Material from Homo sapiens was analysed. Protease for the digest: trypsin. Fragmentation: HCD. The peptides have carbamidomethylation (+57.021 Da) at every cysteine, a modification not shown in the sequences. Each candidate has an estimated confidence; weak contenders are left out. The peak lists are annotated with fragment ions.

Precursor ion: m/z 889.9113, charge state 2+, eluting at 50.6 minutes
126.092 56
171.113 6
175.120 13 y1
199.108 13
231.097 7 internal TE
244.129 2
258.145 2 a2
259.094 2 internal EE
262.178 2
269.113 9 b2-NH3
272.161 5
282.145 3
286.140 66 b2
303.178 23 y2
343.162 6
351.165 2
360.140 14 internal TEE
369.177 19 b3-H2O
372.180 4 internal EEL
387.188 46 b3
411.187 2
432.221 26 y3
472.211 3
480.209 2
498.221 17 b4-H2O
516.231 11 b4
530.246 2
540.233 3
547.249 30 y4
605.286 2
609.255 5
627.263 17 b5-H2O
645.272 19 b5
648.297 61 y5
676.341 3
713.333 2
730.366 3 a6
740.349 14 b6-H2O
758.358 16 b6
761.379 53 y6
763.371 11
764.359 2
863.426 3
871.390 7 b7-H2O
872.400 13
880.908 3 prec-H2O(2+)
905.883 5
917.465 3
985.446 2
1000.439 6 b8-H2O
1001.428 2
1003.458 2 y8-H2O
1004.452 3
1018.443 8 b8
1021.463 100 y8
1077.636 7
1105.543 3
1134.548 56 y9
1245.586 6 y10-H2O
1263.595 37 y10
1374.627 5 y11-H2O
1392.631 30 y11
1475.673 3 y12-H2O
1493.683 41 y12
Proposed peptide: (ac)-DKTEELMELTDEQR
How sure: 0.98
Calculated mass: 1777.8040 Da
Mass error: +2.3 ppm
Explained intensity: 82%
Cleavages seen: 11 of 13
From protein: Ubiquitin carboxyl-terminal hydrolase 47 (USP47, Q96K76)
Location: 1319-1332
Organism: Homo sapiens
Precursor neutral mass: 1777.808 Da